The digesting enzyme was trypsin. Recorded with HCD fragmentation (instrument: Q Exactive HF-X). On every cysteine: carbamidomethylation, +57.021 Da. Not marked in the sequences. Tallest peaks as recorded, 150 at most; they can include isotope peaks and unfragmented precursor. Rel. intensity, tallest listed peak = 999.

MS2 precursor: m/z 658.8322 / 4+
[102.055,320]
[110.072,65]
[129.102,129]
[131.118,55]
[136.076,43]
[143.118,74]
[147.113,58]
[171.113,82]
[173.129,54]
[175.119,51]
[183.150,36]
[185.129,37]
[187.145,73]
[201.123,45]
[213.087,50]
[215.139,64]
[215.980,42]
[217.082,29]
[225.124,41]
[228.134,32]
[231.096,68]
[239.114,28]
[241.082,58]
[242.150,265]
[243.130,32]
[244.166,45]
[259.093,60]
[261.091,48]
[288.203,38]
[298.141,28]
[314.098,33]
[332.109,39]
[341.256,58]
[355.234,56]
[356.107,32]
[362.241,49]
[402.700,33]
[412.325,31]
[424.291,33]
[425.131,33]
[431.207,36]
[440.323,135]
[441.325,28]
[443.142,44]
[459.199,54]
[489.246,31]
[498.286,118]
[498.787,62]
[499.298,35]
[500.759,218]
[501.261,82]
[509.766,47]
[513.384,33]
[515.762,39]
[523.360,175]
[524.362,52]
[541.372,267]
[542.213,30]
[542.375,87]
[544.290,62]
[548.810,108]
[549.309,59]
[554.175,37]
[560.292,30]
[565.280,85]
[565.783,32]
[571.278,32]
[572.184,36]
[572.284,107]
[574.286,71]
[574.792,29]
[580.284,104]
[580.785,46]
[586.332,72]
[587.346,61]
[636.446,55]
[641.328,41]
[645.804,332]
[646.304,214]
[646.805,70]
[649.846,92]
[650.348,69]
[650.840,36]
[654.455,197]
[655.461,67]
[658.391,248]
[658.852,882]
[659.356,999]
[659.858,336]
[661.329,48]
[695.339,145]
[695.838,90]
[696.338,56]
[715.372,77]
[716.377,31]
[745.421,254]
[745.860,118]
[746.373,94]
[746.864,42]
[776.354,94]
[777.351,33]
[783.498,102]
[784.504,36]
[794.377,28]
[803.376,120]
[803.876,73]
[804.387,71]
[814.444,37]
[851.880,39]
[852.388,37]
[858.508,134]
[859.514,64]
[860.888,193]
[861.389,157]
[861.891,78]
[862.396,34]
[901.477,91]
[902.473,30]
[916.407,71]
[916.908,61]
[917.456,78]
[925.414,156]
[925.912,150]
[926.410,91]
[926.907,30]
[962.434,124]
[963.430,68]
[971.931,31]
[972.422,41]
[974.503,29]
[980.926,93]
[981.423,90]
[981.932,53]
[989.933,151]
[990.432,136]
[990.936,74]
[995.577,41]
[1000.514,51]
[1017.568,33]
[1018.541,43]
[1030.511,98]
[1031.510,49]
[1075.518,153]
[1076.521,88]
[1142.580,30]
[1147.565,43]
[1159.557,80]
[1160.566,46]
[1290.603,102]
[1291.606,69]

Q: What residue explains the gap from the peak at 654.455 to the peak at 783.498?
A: They sit 129.043 apart, and that matches glutamate (E) (residue mass 129.043).

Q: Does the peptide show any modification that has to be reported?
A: No reportable modification.

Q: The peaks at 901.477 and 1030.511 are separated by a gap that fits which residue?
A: A gap of 129.034 fits glutamate (E), residue mass 129.043.

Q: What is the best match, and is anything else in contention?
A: KVLVTIEEDDTVMEESVESHSKK
Reliability: 99%

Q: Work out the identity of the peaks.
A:
102.055,imm. E
110.072,imm. H
129.102,y1-H2O
147.113,y1
173.129,internal VT-CO
187.145,internal TI-CO
201.123,internal VT
215.139,internal TI
217.082,internal DT
231.096,internal EE-CO
241.082,internal EE-H2O
259.093,internal EE
261.091,internal ME
314.098,internal DDT-H2O
332.109,internal DDT
341.256,b3
362.241,y3
412.325,a4
440.323,b4
441.325,b4+i
499.298,y4
515.762,y9(2+)
523.360,b5-H2O
524.362,b5-H2O+i
541.372,b5
542.375,b5+i
571.278,y10-H2O(2+)
580.284,y10(2+)
580.785,y10(2+)+i
586.332,y5
636.446,b6-H2O
645.804,y11(2+)
646.304,y11(2+)+i
646.805,y11(2+)+2i
654.455,b6
655.461,b6+i
695.339,y12(2+)
695.838,y12(2+)+i
696.338,y12(2+)+2i
715.372,y6
716.377,y6+i
745.860,y13(2+)
783.498,b7
784.504,b7+i
794.377,y14-H2O(2+)
803.376,y14(2+)
803.876,y14(2+)+i
814.444,y7
851.880,y15-H2O(2+)
852.388,y15-H2O(2+)+i
860.888,y15(2+)
861.389,y15(2+)+i
861.891,y15(2+)+2i
862.396,y15(2+)+3i
901.477,y8
902.473,y8+i
916.407,y16-H2O(2+)
916.908,y16-H2O(2+)+i
925.414,y16(2+)
925.912,y16(2+)+i
926.410,y16(2+)+2i
926.907,y16(2+)+3i
980.926,y17-H2O(2+)
981.423,y17-H2O(2+)+i
981.932,y17-H2O(2+)+2i
989.933,y17(2+)
990.432,y17(2+)+i
990.936,y17(2+)+2i
1030.511,y9
1031.510,y9+i
1159.557,y10
1160.566,y10+i
1290.603,y11
1291.606,y11+i
Probably mixed in: LQIWDTAGQER (2+), giving y1 175.119, b2 242.150, b3 355.234, y4 489.246, y6 661.329, y7 776.354, y8 962.434, y9 1075.518